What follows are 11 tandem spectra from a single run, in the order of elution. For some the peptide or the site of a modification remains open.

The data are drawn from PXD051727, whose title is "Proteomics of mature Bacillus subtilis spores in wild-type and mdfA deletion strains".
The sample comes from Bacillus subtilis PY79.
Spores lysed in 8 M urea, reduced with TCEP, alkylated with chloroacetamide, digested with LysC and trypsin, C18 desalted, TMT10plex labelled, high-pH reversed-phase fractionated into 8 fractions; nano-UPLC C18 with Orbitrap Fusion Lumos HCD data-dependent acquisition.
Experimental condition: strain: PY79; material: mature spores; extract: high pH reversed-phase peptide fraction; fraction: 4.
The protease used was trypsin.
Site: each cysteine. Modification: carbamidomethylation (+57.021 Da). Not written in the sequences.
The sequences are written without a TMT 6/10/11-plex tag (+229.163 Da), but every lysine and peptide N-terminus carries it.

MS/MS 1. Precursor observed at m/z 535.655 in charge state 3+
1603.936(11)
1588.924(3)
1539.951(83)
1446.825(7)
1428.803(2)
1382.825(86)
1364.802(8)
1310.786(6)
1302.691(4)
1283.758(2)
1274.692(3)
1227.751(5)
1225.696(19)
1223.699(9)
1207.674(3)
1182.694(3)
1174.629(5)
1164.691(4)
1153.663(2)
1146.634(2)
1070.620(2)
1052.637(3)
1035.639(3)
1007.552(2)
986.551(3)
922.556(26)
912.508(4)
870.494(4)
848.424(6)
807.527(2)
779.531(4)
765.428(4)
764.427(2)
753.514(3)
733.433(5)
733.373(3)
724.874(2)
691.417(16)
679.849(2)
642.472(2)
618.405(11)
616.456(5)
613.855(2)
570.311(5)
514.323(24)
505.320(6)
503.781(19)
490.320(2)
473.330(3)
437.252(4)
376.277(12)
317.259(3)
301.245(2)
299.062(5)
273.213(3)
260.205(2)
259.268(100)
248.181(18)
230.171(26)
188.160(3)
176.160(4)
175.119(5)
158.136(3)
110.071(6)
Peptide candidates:
* M[+15.9949]KHDIEK selected as M+1 90%
Calculated mass: 1602.9372 Da
Explained intensity: 17%
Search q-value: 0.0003
From protein: Hypoxanthine-guanine phosphoribosyltransferase (hprT, P37472)
Residues the ladder does not order: none
Explained peaks: 110.071 is Imm-H, 230.171 is whole tag, 376.277 is y1+, 505.320 is y2+, 618.405 is y3+, 733.433 is y4+, 807.527 is b3-CH4SO+, 870.494 is y5+, 922.556 is b4-CH4SO+, 986.551 is b4+, 1035.639 is b5-CH4SO+, 1227.751 is y6+

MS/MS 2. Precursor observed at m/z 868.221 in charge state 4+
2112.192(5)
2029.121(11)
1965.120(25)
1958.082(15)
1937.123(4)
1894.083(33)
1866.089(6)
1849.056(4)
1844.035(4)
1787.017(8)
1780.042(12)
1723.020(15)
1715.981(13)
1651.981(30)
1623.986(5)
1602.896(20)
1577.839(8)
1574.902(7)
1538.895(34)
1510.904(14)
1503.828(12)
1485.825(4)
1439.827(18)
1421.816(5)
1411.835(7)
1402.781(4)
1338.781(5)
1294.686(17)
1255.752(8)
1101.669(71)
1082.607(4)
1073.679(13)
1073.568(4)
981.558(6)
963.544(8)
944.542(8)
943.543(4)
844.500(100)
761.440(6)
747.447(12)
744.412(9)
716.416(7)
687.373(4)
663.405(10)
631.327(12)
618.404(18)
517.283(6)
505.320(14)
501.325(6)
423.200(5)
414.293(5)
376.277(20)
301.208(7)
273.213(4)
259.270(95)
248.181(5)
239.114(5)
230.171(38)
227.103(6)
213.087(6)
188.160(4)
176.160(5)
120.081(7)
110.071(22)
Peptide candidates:
* SAENIKPGM[+15.9949]TVIAGNAFPDTHPEIEK 95%
Calculated mass: 3468.8531 Da
Explained intensity: 75%
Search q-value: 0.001
From protein: UDP-N-acetylmuramate--L-alanine ligase (murC, P40778)
Residues the ladder does not order: S1-E3, P7-G8, P18-D19
Explained peaks: 110.071 is Imm-H, 120.081 is Imm-F, 213.087 is internal-PD, 227.103 is internal-PE, 230.171 is whole tag, 239.114 is internal-TH, 376.277 is y1+, 505.320 is y2+, 517.283 is b3+, 618.404 is y3+, 631.327 is b4+, 716.416 is a5+, 744.412 is b5+, 747.447 is y4+, 844.500 is y5+, 963.544 is y6-H2O+, 981.558 is y6+, 1073.679 is a6+, 1082.607 is y7+, 1101.669 is b6+, 1255.752 is b8+, 1294.686 is y9+, 1338.781 is b9-CH4SO+, 1402.781 is b9+, 1439.827 is b10-CH4SO+, 1485.825 is b10-H2O+, 1503.828 is b10+, 1538.895 is b11-CH4SO+, 1574.902 is a11+, 1602.896 is b11+, 1651.981 is b12-CH4SO+, 1715.981 is b12+, 1723.020 is b13-CH4SO+, 1780.042 is b14-CH4SO+, 1787.017 is b13+, 1844.035 is b14+, 1894.083 is b15-CH4SO+, 1958.082 is b15+, 1965.120 is b16-CH4SO+, 2029.121 is b16+, 2112.192 is b17-CH4SO+

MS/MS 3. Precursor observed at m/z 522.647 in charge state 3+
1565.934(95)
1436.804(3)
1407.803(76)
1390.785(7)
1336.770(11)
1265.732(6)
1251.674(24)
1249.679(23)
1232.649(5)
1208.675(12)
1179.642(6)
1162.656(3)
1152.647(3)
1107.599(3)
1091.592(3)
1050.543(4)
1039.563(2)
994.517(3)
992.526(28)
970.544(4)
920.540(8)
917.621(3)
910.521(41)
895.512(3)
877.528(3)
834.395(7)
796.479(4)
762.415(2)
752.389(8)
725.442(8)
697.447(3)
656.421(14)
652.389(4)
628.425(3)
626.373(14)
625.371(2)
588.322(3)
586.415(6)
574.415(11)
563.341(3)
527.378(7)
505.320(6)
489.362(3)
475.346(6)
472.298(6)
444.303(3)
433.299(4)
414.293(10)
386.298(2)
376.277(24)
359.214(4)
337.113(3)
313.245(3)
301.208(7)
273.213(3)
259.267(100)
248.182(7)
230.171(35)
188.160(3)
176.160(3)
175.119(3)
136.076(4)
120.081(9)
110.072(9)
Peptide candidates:
* ALIEAGADVVK plus a sodium ion in place of a proton (+21.982 Da), site not determined 90%
From protein: Inosine-5'-monophosphate dehydrogenase (guaB, P21879)
Explained peaks: 230.171 is whole tag, 273.213 is a1+, 301.208 is b1+, 337.113 is internal-AGAD[+21.9819], 376.277 is y1+, 386.298 is a2+, 414.293 is b2+, 475.346 is y2+, 527.378 is b3+, 574.415 is y3+, 628.425 is a4+, 656.421 is b4+, 910.521 is y7+, 992.526 is b8+, 1039.563 is y8+, 1091.592 is b9+, 1152.647 is y9+, 1265.732 is y10+, 1565.934 is p+

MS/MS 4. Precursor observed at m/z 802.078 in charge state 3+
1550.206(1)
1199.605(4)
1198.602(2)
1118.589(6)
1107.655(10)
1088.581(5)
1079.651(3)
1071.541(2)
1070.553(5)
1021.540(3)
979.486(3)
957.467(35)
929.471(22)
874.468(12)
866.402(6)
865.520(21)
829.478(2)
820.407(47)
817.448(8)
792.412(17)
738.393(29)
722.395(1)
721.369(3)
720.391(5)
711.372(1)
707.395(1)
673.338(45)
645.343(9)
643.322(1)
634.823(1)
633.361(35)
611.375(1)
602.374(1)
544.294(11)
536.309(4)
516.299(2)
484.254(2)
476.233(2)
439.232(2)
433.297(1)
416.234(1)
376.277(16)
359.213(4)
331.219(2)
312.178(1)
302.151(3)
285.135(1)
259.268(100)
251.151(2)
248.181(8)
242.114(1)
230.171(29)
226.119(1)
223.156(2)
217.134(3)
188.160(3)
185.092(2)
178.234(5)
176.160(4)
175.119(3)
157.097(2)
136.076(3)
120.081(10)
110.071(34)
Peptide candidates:
* EGQEFHLQSPFGPSPCK selected as M+1 99%
Calculated mass: 2402.2095 Da
Explained intensity: 62%
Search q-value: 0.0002
From protein: Uncharacterized protein YndB (yndB, O31806)
Residues the ladder does not order: none
Explained peaks: 110.071 is Imm-H, 120.081 is Imm-F, 157.097 is internal-SP-CO, 185.092 is internal-SP, 223.156 is internal-HL-CO, 230.171 is whole tag, 242.114 is internal-GPS, 251.151 is internal-HL, 285.135 is internal-FH, 302.151 is internal-PFG, 331.219 is a1+, 359.213 is b1+, 376.277 is y1+, 416.234 is b2+, 516.299 is a3+, 536.309 is y2+, 544.294 is b3+, 633.361 is y3+, 643.322 is b9++, 645.343 is a4+, 673.338 is b4+, 720.391 is y4+, 792.412 is y12++, 817.448 is y5+, 820.407 is b5+, 874.468 is y6+, 929.471 is a6+, 957.467 is b6+, 1021.540 is y7+, 1070.553 is b7+, 1118.589 is y8+, 1198.602 is b8+, 1199.605 is b8+ 13C

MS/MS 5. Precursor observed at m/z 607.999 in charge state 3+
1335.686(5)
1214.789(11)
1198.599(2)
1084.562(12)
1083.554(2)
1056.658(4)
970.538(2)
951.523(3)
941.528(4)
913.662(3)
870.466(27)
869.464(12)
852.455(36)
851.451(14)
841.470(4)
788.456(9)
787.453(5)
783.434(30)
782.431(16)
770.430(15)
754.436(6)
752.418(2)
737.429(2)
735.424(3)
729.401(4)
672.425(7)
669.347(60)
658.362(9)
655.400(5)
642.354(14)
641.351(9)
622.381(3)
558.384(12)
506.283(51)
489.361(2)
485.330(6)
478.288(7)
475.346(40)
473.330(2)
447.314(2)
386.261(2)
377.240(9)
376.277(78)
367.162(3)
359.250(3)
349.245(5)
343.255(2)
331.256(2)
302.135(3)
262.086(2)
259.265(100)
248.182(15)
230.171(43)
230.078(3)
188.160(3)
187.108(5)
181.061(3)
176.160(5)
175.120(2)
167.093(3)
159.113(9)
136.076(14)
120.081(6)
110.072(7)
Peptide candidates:
* FEYISVDNM[+15.9949]VK selected as M+3 99%
Calculated mass: 1817.9639 Da
Explained intensity: 70%
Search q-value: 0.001
From protein: Peptidase T (pepT, P55179)
Residues the ladder does not order: none
Explained peaks: 120.081 is Imm-F, 136.076 is Imm-Y, 159.113 is internal-SV-CO, 187.108 is internal-SV, 230.078 is internal-DN, 230.171 is whole tag, 262.086 is internal-NM[+15.9949], 302.135 is internal-SVD, 349.245 is a1+, 359.250 is y1-NH3+, 376.277 is y1+, 377.240 is b1+, 475.346 is y2+, 478.288 is a2+, 506.283 is b2+, 558.384 is y3-CH4SO+, 622.381 is y3+, 641.351 is a3+, 642.354 is a3+ 13C, 669.347 is b3+, 672.425 is y4-CH4SO+, 754.436 is a4+, 782.431 is b4+, 783.434 is b4+ 13C, 787.453 is y5-CH4SO+, 788.456 is y5-CH4SO+ 13C, 841.470 is a5+, 851.451 is y5+, 852.455 is y5+ 13C, 869.464 is b5+, 870.466 is b5+ 13C, 1083.554 is b7+, 1084.562 is b7+ 13C

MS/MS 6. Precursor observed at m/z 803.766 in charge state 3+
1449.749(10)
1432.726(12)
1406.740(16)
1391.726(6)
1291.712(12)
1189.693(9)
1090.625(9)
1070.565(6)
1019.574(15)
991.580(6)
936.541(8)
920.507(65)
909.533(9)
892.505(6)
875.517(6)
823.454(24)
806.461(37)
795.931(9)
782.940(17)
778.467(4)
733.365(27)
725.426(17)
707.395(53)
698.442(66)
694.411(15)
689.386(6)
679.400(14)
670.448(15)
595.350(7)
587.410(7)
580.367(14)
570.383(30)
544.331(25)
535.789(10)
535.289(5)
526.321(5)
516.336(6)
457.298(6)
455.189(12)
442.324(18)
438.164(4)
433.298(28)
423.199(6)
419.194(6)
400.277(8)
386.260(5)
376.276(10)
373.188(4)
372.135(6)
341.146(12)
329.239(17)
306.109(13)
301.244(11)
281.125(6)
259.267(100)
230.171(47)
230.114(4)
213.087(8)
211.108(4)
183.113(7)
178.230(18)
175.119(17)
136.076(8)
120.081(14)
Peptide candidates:
* VAGSYVNVPDQNIENFGK 99%
Calculated mass: 2408.2742 Da
Explained intensity: 47%
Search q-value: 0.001
From protein: Uncharacterized FAD-linked oxidoreductase YvdP (yvdP, O06997)
Residues the ladder does not order: P9-N12
Explained peaks: 120.081 is Imm-F, 136.076 is Imm-Y, 230.171 is whole tag, 301.244 is a1+, 329.239 is b1+, 341.146 is internal-PDQ, 376.276 is y1+, 400.277 is b2+, 433.298 is y2+, 455.189 is internal-PDQN, 457.298 is b3+, 516.336 is a4+, 526.321 is b4-H2O+, 544.331 is b4+, 580.367 is y3+, 679.400 is a5+, 689.386 is b5-H2O+, 694.411 is y4+, 707.395 is b5+, 778.467 is a6+, 806.461 is b6+, 823.454 is y5+, 892.505 is a7+, 920.507 is b7+, 936.541 is y6+, 991.580 is a8+, 1019.574 is b8+

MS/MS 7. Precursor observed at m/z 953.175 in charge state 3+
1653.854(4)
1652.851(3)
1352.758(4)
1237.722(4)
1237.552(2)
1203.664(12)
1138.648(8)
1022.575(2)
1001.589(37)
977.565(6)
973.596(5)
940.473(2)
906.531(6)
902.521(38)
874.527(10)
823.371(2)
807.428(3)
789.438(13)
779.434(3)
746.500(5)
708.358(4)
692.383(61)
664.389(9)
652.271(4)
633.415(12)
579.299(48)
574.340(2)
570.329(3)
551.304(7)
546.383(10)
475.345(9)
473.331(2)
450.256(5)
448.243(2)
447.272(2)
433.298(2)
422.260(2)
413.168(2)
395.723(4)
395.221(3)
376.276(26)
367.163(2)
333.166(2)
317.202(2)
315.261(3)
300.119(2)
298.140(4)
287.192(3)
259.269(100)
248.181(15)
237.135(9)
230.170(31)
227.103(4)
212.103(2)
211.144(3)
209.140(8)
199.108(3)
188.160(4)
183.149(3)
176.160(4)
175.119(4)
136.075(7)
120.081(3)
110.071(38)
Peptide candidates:
* GYEIPIVHVNADDPEACLSAVK selected as M+2 80%
* GYEIPIVHVN[+0.9840]ADDPEACLSAVK selected as M+1 20%
Either deamidation, or the instrument picked a heavier isotope.
From protein: 2-oxoglutarate dehydrogenase E1 component (odhA, P23129)
Explained peaks under the best match: 110.071 is Imm-H, 136.075 is Imm-Y, 183.149 is internal-IP-CO, 199.108 is internal-PE-CO, 209.140 is internal-VH-CO, 211.144 is internal-IP, 227.103 is internal-PE, 230.170 is whole tag, 237.135 is internal-VH, 287.192 is b1+, 298.140 is internal-PEA, 376.276 is y1+, 413.168 is internal-DPEA, 422.260 is a2+, 447.272 is internal-PIVH, 450.256 is b2+, 475.345 is y2+, 546.383 is y3+, 551.304 is a3+, 579.299 is b3+, 633.415 is y4+, 664.389 is a4+, 692.383 is b4+, 708.358 is y11-H2O++, 746.500 is y5+, 789.438 is b5+, 874.527 is a6+, 902.521 is b6+, 906.531 is y6+, 973.596 is a7+, 977.565 is y7+, 1001.589 is b7+, 1138.648 is b8+, 1203.664 is y9+, 1237.722 is b9+, 1652.851 is b13+, 1653.854 is b13+ 13C

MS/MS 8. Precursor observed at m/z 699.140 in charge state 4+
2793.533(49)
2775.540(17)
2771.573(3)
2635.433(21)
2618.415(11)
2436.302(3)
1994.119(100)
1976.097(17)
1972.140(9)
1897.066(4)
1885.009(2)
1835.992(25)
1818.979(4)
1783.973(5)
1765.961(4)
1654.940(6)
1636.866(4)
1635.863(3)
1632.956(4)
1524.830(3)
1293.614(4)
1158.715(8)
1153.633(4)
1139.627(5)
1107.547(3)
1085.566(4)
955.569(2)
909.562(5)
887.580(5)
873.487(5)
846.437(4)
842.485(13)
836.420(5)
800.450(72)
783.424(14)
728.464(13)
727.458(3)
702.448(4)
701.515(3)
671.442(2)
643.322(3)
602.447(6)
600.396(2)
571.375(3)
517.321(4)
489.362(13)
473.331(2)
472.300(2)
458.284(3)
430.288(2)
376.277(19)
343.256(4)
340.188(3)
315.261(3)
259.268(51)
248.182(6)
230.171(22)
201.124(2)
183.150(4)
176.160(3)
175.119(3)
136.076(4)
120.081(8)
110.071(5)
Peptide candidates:
* IREGDPLEIFVDRDGEVILK plus a sodium ion in place of a proton (+21.982 Da), site not determined 90%
From protein: Stage V sporulation protein T (spoVT, P37554)
Explained peaks: 120.081 is Imm-F, 230.171 is whole tag, 315.261 is a1+, 343.256 is b1+, 376.277 is y1+, 489.362 is y2+, 602.447 is y3+, 701.515 is y4+, 783.424 is b5-NH3+, 800.450 is b5+, 887.580 is y6+, 1158.715 is y8+, 1632.956 is y12+, 1635.863 is b12+, 1636.866 is b12+ 13C, 1765.961 is y13-H2O+, 1783.973 is y13+, 1897.066 is y14+, 1976.097 is y15-H2O+, 1994.119 is y15+

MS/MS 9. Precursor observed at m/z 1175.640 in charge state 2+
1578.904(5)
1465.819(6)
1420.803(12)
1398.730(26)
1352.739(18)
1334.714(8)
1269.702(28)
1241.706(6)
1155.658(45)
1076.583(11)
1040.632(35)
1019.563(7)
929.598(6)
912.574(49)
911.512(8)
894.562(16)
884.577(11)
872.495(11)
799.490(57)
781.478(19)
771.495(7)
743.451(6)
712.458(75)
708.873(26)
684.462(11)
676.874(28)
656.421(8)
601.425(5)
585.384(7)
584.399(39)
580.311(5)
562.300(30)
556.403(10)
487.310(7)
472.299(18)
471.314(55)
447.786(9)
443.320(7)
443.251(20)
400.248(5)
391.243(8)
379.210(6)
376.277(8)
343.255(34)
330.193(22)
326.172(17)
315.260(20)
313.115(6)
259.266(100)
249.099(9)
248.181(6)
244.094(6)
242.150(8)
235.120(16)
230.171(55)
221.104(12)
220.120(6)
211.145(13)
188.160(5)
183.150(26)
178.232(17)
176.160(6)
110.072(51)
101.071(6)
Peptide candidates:
* LQLQSLQN[+0.9840]NM[+15.9949]ILQHPLDV 95%
Calculated mass: 2349.2565 Da
Explained intensity: 68%
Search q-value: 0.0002
From protein: Uncharacterized protein YtzC (ytzC, O32073)
Residues the ladder does not order: M10-Q13, P15-V18
Explained peaks: 101.071 is Imm-Q, 110.072 is Imm-H, 183.150 is internal-PL-CO, 211.145 is internal-PL, 230.171 is whole tag, 235.120 is internal-HP, 242.150 is internal-QL, 244.094 is internal-QN[+0.9840], 315.260 is a1+, 326.172 is internal-PLD, 343.255 is b1+, 379.210 is internal-LQH, 443.251 is y4+, 443.320 is a2+, 471.314 is b2+, 556.403 is a3+, 562.300 is y5-H2O+, 580.311 is y5+, 584.399 is b3+, 684.462 is a4+, 712.458 is b4+, 771.495 is a5+, 781.478 is b5-H2O+, 799.490 is b5+, 884.577 is a6+, 894.562 is b6-H2O+, 912.574 is b6+, 1040.632 is b7+, 1155.658 is b8+, 1241.706 is a9+, 1269.702 is b9+, 1352.739 is b10-CH4SO+, 1398.730 is b10-H2O+, 1465.819 is b11-CH4SO+, 1578.904 is b12-CH4SO+

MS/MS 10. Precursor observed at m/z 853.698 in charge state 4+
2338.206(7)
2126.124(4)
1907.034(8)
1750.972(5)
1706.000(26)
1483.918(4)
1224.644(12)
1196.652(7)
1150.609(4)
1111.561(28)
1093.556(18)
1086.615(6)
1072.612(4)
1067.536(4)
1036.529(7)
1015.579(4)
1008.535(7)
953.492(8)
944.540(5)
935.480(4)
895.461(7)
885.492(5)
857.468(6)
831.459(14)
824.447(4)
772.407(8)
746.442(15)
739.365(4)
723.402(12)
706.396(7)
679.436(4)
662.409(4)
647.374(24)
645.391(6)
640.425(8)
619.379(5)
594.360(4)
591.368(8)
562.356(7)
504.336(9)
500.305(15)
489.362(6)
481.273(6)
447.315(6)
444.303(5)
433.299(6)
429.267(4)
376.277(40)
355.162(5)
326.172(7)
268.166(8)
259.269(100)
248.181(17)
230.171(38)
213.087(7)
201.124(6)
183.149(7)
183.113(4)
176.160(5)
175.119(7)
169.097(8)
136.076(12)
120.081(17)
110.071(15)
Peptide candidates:
* NHLETETGIPAVIENDANIAALGEM[+15.9949]WK selected as M+1 80%
Explained peaks: 110.071 is Imm-H, 230.171 is whole tag, 268.166 is internal-GIP, 376.277 is y1+, 481.273 is b2+, 562.356 is y2+, 594.360 is b3+, 645.391 is y3-CH4SO+, 723.402 is b4+, 824.447 is b5+, 831.459 is y5-CH4SO+, 895.461 is y5+, 935.480 is b6-H2O+, 944.540 is y6-CH4SO+, 953.492 is b6+, 1008.535 is y6+, 1015.579 is y7-CH4SO+, 1036.529 is b7-H2O+, 1086.615 is y8-CH4SO+, 1093.556 is b8-H2O+, 1111.561 is b8+, 1150.609 is y8+, 1196.652 is a9+, 1224.644 is b9+

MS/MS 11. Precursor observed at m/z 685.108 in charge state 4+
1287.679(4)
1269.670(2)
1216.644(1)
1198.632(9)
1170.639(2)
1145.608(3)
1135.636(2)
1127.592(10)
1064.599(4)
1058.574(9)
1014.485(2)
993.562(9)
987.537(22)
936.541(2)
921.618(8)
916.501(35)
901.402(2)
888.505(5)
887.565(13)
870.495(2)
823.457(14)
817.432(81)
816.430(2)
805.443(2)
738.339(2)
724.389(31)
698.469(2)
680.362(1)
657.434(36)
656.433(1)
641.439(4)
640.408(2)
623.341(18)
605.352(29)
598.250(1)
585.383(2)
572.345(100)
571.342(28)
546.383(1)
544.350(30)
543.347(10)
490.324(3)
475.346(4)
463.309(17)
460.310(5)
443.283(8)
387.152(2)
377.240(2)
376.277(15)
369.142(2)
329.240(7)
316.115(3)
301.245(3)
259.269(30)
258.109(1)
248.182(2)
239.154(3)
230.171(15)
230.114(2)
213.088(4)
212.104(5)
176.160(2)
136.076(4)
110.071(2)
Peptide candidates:
* FLDPDVAASAAAQ[+0.9840]N[+0.9840]AAGLVTCSK 55%
* FLDPDVAASAAAQN[+0.9840]AAGLVTCSK selected as M+1 30%
* FLDPDVAASAAAQ[+0.9840]NAAGLVTCSK selected as M+1 5%
Either deamidation, or the instrument picked a heavier isotope.
Explained peaks under the best match: 212.104 is internal-AAS-H2O, 213.088 is internal-DP, 230.114 is internal-AAS, 230.171 is whole tag, 258.109 is internal-N[+0.9840]AA, 316.115 is internal-AQ[+0.9840]N[+0.9840], 376.277 is y1+, 377.240 is b1+, 387.152 is internal-AAQ[+0.9840]N[+0.9840], 463.309 is y2+, 490.324 is b2+, 605.352 is b3+, 623.341 is y3+, 724.389 is y4+, 805.443 is y5-H2O+, 817.432 is b5+, 823.457 is y5+, 888.505 is a6+, 916.501 is b6+, 936.541 is y6+, 987.537 is b7+, 993.562 is y7+, 1058.574 is b8+, 1064.599 is y8+, 1127.592 is b9-H2O+, 1135.636 is y9+, 1145.608 is b9+, 1198.632 is b10-H2O+, 1216.644 is b10+, 1269.670 is b11-H2O+, 1287.679 is b11+